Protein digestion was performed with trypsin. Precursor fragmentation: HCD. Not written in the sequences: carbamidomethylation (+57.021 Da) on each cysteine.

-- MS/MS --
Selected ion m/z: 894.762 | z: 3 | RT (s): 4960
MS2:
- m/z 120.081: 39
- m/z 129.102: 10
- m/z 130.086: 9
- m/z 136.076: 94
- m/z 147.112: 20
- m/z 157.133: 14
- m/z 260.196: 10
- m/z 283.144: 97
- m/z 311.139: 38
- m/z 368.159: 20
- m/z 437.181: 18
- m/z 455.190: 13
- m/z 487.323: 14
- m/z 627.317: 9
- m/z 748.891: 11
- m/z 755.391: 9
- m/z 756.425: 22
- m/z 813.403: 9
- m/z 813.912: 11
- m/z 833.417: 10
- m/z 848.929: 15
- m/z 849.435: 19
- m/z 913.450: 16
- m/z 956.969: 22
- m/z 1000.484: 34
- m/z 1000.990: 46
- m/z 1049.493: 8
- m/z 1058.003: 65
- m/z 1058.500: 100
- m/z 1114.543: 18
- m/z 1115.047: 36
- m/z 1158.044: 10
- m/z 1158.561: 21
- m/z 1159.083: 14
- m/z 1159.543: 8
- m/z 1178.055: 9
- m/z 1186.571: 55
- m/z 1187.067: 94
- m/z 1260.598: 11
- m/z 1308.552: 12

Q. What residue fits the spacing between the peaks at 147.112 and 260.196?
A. A gap of 113.084 fits leucine or isoleucine (L/I), residue mass 113.084.

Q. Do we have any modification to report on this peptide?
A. Modifications to report: none.

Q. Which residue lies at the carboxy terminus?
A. That is lysine (K).

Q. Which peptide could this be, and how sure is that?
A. YFGSIDSSEAEAGAARGGAEPGDQVIK
Confidence in the match: firm
Could also be: n/a

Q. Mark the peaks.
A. 120.08 F immonium | 129.10 y1-18 | 130.09 y1-17 | 136.08 Y immonium | 147.11 y1 | 260.20 y2 | 283.14 a2 | 311.14 b2 | 368.16 b3 | 437.18 b4-18 | 455.19 b4 | 487.32 y4 | 748.89 y16^2 | 756.43 y7 | 813.40 y17^2 | 848.93 y18^2 | 849.44 y18^2 isotope | 913.45 y19^2 | 956.97 y20^2 | 1000.48 y21^2 | 1000.99 y21^2 isotope | 1049.49 y22-17^2 | 1058.00 y22^2 | 1058.50 y22^2 isotope | 1114.54 y23^2 | 1115.05 y23^2 isotope | 1158.04 y24^2 | 1178.06 y25-17^2 | 1186.57 y25^2 | 1187.07 y25^2 isotope

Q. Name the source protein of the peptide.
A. Period circadian protein homolog 1 (PER1, O15534), residues 1097 to 1123.

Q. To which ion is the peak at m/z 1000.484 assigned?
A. mz=1000.484; ion=y21^2; description=the last 21 residues (SSEAEAGAARGGAEPGDQVIK), charge 2+